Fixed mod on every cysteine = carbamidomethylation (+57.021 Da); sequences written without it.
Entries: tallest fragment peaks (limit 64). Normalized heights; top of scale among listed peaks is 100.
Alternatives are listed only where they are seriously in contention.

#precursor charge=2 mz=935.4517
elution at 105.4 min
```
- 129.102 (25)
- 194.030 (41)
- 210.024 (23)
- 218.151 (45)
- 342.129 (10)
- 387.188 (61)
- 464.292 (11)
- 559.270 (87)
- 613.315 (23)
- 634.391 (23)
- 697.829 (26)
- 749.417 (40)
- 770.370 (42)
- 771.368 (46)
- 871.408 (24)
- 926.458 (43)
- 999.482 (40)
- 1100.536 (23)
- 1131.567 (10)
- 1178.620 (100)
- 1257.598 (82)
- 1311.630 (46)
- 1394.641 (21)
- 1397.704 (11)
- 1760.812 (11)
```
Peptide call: AAVSFHGTLDTPNPEDAK, probability 0.90
Modified residues: none; Theoretical neutral mass: 1868.8905 Da; Error: -0.9 ppm; Share of listed intensity explained: 71%; Backbone bonds with an ion: 7 of 17; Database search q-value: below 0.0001; From protein: Dienelactone hydrolase family protein (PP_4178, Q88FC0); Species: Pseudomonas putida; Precursor neutral mass: 1868.889 Da; Order not shown by the fragments: A1-F5, G7-T8, L9-D10, P12-N13, P14-D16, A17-K18
Fragment matches: 129.102 -> y1-18 | 218.151 -> y2 | 342.129 -> internal-PED | 387.188 -> internal-GTLD | 559.270 -> y5 | 613.315 -> b6 | 697.829 -> y13(2+) | 770.370 -> y7 | 771.368 -> b8 | 871.408 -> y8 | 926.458 -> precursor-18(2+) | 999.482 -> b10 | 1100.536 -> b11 | 1257.598 -> y12 | 1311.630 -> b13 | 1394.641 -> y13

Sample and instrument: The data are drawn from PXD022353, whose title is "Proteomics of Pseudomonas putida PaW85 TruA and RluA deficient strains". Taxonomy: Pseudomonas putida KT2440. Sample conditions: strain: PaW85 (KT2440 isogenic); material: whole cells; genotype: wild type; medium: M9 glucose + casamino acids; time: mid-log phase. Protease for the digest: trypsin. MS/MS acquired on LTQ Orbitrap XL.